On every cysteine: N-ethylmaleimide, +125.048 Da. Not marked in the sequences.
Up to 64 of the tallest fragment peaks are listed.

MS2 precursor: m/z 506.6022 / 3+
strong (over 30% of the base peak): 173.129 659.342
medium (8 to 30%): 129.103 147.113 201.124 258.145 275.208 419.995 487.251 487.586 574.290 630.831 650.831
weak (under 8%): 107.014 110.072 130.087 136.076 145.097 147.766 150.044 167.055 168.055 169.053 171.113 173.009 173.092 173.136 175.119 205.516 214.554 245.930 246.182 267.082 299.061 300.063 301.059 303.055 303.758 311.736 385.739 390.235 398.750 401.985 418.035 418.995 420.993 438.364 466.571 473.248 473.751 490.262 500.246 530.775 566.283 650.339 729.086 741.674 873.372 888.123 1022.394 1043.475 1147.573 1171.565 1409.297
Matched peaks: 173.13 is a2; 659.34 is y12++; 201.12 is b2; 574.29 is y10++; 129.10 is y1-H2O; 147.11 is y1; 650.83 is y12-NH3++; 275.21 is y2; 630.83 is y11++; 258.15 is b3; 473.75 is y8++; 171.11 is internal LG; 650.34 is y12-H2O++; 530.78 is y9++; 130.09 is y1-NH3; 390.24 is y3; 1147.57 is y10; 500.25 is internal QNEK
Best hit: SLGLSNGQNEKDKK
Posterior probability: 99%
Alternative assignments: nothing close
PTMs: none; Chemical formula: C62H108N20O24; Share of listed intensity explained: 67%; Backbone bonds with an ion: 8 of 13; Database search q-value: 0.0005; Protein: ATP-dependent chromatin assembly factor large subunit (Acf, Q9V9T4); Protein positions: 1112-1125; Residues whose order the peaks leave open: S1-L2, G7-K11

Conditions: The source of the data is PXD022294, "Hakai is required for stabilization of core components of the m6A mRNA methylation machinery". Sampled organism(s): Drosophila melanogaster. Cleavage enzyme: trypsin. Fragment spectra were generated by HCD and measured on Q Exactive Plus.